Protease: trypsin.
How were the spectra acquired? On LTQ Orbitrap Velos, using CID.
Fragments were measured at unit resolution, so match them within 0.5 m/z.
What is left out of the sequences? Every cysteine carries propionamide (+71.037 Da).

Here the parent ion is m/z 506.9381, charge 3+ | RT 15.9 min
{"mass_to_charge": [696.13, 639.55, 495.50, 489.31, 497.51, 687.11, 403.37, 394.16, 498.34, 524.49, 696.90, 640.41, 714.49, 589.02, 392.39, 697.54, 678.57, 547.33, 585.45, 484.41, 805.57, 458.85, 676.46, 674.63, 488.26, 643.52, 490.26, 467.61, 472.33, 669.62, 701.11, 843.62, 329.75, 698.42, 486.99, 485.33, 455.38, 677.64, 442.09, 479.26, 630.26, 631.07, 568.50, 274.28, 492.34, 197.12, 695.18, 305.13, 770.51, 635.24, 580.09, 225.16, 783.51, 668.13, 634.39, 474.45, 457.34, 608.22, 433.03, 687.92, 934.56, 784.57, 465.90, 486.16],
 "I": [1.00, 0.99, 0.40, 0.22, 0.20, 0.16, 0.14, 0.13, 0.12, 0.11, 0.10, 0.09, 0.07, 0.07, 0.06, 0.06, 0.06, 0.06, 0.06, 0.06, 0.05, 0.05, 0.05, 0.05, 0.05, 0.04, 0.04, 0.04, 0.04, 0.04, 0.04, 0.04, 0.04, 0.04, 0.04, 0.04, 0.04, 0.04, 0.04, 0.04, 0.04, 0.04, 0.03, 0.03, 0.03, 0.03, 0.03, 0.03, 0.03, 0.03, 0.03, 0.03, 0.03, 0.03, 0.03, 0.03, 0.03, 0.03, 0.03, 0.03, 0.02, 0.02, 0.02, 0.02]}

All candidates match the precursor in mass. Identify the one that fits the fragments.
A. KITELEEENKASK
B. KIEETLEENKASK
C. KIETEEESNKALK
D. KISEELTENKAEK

Answer: A
Count of matched b and y ions: 21 for A, 15 for B, 7 for C and 5 for D.

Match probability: 0.99
Identified fragments: y5 547.33 | y6 676.46 | y7 805.57 | y7^2+ 403.37 | y8 934.56 | y9^2+ 524.49 | y11^2+ 639.55 | y12^2+ 696.13 | b4 472.33 | b5 585.45 | b6 714.49 | b7 843.62 | b12^2+ or y12-H2O^2+ 687.11